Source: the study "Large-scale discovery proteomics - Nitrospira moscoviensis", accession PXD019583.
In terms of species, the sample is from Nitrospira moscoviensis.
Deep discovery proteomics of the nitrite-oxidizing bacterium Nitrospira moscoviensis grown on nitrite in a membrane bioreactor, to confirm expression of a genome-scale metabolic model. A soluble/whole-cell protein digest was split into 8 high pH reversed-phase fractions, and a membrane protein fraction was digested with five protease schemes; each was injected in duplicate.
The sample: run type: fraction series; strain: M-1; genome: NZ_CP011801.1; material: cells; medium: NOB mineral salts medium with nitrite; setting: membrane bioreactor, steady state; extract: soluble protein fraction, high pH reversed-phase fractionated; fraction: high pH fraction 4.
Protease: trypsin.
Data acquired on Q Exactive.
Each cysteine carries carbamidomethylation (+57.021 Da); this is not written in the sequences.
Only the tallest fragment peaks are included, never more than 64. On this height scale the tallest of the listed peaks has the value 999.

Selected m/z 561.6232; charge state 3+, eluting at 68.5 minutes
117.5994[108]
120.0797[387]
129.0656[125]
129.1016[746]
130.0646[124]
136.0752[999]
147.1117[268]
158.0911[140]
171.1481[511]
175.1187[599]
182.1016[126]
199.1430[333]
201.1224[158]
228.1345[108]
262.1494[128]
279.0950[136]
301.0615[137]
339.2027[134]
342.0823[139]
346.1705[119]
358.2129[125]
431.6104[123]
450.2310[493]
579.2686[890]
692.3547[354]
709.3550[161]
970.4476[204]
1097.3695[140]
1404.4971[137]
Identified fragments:
175.1187	y(1) +R
262.1494	y(2) +S
182.1016	y(3) 2+ +T
450.2310	y(4) +S
579.2686	y(5) +E
692.3547	y(6) +L
970.4476	y(8) +DY
199.1430	b(2) +VV
158.0911	y(1)-NH3
346.1705	y(3)-NH3
339.2027	b(4)-H2O
171.1481	a(2)
201.1224	internal IS
279.0950	internal DY
136.0752	Imm-Y
Candidates:
#1 VVSAISGVDYLESTSR (confidence 99%)
Formula: C72H119N19O27 | Calculated mass: 1681.8523 Da | Precursor error: -2.7 ppm | Bond coverage: 8 of 15 | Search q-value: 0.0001 | Protein: Multidrug efflux system protein (NITMOv2_0022, A0A0K2G680) | Location: 71-86